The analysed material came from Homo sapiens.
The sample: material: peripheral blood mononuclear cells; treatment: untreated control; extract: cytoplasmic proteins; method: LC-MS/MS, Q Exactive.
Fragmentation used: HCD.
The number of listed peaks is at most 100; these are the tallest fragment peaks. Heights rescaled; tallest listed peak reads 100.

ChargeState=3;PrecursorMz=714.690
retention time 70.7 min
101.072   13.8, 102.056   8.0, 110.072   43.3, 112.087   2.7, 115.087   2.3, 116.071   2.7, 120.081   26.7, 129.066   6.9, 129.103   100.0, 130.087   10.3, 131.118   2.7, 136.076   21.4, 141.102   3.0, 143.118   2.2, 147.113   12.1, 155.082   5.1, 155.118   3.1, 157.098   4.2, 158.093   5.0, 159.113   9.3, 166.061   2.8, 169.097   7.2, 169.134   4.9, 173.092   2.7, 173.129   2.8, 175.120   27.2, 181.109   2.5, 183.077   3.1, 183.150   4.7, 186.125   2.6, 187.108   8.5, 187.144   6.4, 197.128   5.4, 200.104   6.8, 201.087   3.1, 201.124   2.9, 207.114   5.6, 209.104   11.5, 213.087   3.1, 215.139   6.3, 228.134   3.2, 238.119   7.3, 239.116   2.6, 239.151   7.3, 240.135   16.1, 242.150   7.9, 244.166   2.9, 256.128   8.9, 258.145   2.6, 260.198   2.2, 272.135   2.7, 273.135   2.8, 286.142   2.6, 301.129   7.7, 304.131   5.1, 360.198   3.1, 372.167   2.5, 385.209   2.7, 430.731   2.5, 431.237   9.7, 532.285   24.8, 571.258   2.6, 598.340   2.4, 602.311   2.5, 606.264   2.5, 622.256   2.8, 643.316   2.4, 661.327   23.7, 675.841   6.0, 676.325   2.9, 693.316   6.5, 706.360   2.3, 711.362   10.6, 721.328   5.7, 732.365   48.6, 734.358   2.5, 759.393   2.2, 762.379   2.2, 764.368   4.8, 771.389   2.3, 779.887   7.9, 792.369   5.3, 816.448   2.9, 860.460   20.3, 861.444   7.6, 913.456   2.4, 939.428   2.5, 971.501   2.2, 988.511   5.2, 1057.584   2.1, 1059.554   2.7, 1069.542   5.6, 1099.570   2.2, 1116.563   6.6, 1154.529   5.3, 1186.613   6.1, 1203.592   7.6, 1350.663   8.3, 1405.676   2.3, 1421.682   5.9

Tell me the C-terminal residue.
R = arginine.

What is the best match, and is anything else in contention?
  VSSFYHAFSGAQKAETAANR (0.90)

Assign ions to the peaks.
y7 (732.37) | immonium H (110.07) | y1 (175.12) | immonium F (120.08) | y5 (532.29) | y6 (661.33) | immonium Y (136.08) | y8 (860.46) | immonium Q (101.07) | int. HA (209.10) | y14²⁺ (711.36) | y4 (431.24) | a2 (159.11) | b3-H2O (256.13) | b2 (187.11) | y13 (1350.66) | immonium E (102.06) | y15²⁺ (779.89) | int. YH (301.13) | y12 (1203.59) | b2-H2O (169.10) | int. GA (129.07) | int. AQ (200.10) | y11 (1116.56) | y13²⁺ (675.84) | b6 (721.33) | b11 (1154.53) | b7 (792.37) | y9 (988.51) | int. TA-H2O (155.08) | y1-NH3 (158.09) | a7 (764.37) | int. AE-H2O (183.08) | y3 (360.20) | int. AE (201.09) | int. YH-CO (273.14) | y10 (1059.55) | immonium R-NH3 (112.09) | int. TA (173.09) | y2-NH3 (272.14) | y8²⁺ (430.73) | int. HA-CO (181.11) | int. YHA (372.17) | y12²⁺ (602.31) | b8 (939.43) | y6-H2O (643.32) | y9-NH3 (971.50)

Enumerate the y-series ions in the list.
y1, y3, y4, y5, y6, y7, y8, y9, y10, y11, y12, y13, y14 and y15.

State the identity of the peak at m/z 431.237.
m/z 431.237 represents y4, namely the last 4 residues (AANR), charge 1+.

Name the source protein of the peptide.
Alpha-actinin-1 (ACTN1, P12814), residues 242 to 261; it is shared, with other genes numbering 1.

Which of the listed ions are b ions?
b2, b6, b7, b8 and b11.